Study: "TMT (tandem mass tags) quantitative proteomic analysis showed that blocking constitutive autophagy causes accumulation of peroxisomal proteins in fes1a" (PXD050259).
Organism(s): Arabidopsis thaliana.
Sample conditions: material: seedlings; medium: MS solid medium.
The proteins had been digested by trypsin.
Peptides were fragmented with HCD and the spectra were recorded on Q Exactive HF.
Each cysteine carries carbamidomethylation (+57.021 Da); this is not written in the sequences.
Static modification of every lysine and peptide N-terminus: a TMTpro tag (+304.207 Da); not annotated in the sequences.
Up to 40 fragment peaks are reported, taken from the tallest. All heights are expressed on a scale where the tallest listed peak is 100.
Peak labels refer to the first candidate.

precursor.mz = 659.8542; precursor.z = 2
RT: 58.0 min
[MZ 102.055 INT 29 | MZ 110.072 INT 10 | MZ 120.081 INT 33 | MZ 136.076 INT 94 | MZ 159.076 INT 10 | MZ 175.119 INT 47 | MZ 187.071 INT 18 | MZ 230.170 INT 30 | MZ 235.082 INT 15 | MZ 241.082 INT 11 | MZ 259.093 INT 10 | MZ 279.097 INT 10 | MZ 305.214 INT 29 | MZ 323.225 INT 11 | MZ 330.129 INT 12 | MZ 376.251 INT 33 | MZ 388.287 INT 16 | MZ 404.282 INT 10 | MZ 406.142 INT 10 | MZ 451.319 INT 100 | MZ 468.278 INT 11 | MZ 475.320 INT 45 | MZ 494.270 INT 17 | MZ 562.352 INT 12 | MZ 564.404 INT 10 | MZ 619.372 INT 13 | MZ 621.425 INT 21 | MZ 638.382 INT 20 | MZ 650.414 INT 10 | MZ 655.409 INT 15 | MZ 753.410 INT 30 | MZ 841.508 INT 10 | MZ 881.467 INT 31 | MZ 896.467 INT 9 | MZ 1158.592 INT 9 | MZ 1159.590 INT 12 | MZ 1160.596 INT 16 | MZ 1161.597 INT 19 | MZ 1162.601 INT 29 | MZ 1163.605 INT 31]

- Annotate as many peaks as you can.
  175.119 [y1]; 494.270 [y4]; 468.278 [b1]; 896.467 [b5]; 330.129 [internal EEA]; 102.055 [Imm-E]; 120.081 [Imm-F]; 136.076 [Imm-Y]; 305.214 [intact tag]

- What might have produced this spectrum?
  YVEEAFTR
Chance of being right: 0.98

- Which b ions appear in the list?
  b1 and b5.

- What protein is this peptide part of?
  Non-specific phospholipase C3 (NPC3, Q9SRQ6), residues 470 to 477.